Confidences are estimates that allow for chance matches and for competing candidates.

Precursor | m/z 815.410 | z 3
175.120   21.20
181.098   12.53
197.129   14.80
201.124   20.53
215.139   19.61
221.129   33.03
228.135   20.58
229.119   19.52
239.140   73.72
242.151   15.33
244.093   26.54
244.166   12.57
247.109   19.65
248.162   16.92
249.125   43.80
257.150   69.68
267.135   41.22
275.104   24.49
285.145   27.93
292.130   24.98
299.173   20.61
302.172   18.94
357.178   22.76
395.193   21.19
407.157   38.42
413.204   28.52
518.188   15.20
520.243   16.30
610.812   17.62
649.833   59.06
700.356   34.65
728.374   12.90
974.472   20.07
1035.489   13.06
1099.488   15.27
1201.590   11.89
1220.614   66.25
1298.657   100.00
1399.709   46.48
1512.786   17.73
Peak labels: 248.162 (y2+), 974.472 (y8+), 1298.657 (y11+), 649.833 (y11++), 1399.709 (y12+), 700.356 (y12++), 1512.786 (y13+), 285.145 (b2+), 413.204 (b3+), 267.135 (b2-H2O+), 395.193 (b3-H2O+), 257.150 (a2+), 197.129 (internal IT-H2O), 201.124 (internal SL), 215.139 (internal IT), 228.135 (internal NL), 229.119 (internal DI), 242.151 (internal LQ), 244.093 (internal QD), 292.130 (internal QY), 302.172 (internal TSL), 357.178 (internal QDI), 407.157 (internal YQD), 520.243 (internal YQDI)
Putative IDs:
- [Acetyl]-ELQYQDIITPNLC[Carbamidomethyl]HQTSLTK (prob. 30%)
Neutral mass: 2443.208 Da

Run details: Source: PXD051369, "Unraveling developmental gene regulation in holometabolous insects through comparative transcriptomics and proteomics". Source organism: Bombyx mori. Conditions of this sample: material: whole animal; time: pupa, day 3 post-pupation; stage: pupa. Cleavage enzyme: trypsin. Instrument used: Orbitrap Exploris 480. Fragmentation used: HCD.